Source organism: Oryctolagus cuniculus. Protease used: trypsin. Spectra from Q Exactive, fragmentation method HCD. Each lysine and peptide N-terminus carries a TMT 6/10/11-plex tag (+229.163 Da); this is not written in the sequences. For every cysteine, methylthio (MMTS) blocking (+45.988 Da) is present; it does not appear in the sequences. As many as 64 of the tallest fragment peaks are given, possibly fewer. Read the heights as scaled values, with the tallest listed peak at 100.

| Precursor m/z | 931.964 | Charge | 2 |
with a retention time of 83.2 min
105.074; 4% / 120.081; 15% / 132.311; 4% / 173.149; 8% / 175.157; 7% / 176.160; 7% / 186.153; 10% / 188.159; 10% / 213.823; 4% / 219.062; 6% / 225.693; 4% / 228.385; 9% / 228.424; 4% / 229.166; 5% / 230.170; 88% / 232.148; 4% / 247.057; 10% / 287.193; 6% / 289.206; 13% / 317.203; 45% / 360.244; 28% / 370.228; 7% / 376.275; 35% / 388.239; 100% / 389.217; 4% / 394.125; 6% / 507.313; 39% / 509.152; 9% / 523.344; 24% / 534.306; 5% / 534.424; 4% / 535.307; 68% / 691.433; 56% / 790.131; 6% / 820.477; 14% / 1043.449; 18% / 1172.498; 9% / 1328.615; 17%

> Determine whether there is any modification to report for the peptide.
Nope.

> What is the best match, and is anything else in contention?
SAFPCFDEPAFK, probability 99%

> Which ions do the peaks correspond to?
immonium F = 120.08 | int PC-CO = 219.06 | cleaved tag = 230.17 | int PC = 247.06 | a1 = 289.21 | b1 = 317.20 | a2 = 360.24 | b2-H2O = 370.23 | y1 = 376.28 | b2 = 388.24 | int FPC = 394.13 | a3 = 507.31 | int PCFD = 509.15 | y2 = 523.34 | b3 = 535.31 | y4 = 691.43 | y5 = 820.48 | b7 = 1043.45 | b8 = 1172.50 | y9 = 1328.62

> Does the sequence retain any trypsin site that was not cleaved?
Zero missed sites.

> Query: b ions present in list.
b1, b2, b3, b7 and b8.